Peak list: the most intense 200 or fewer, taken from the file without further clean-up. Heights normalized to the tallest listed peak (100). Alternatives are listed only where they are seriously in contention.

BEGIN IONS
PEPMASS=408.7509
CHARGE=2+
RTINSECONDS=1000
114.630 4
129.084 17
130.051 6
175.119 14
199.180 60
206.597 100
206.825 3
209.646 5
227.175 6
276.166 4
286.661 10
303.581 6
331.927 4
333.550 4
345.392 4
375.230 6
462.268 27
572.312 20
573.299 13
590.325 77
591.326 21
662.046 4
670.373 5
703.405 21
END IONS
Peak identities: 175.119 y1 +R, 276.166 y2 +T, 375.230 y3 +V, 462.268 y4 +S, 590.325 y5 +Q, 703.405 y6 +I, 227.175 b2 +II, 572.312 y5-H2O, 573.299 y5-NH3, 286.661 y5-H2O++, 199.180 a2, 591.326 y5 13C
Plausible peptides:
1. IIQSVTR [0.99]
Mods: none; Calculated mass: 815.4865 Da; Mass error: +0.9 ppm; Backbone bonds with an ion: 6 of 6; From protein: Sulfhydrogenase 1 subunit gamma (hydG, Q8U2E4); Observed mass: 815.487 Da; Order not fixed by the main ion series: none

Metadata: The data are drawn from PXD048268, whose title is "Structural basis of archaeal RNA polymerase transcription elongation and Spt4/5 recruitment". The sample is from Pyrococcus furiosus. Conditions of this sample: strain: HisOnly; material: His-tag affinity eluate from cell lysate; genotype: plasmid expressing 6xHis-tag only; treatment: pulldown bait: His-tag only (control); time: 12 hours growth; medium: half-strength SME with yeast extract, peptone, pyruvate; setting: 95 °C, anaerobic. The proteins had been digested by trypsin. Spectra from Q Exactive HF.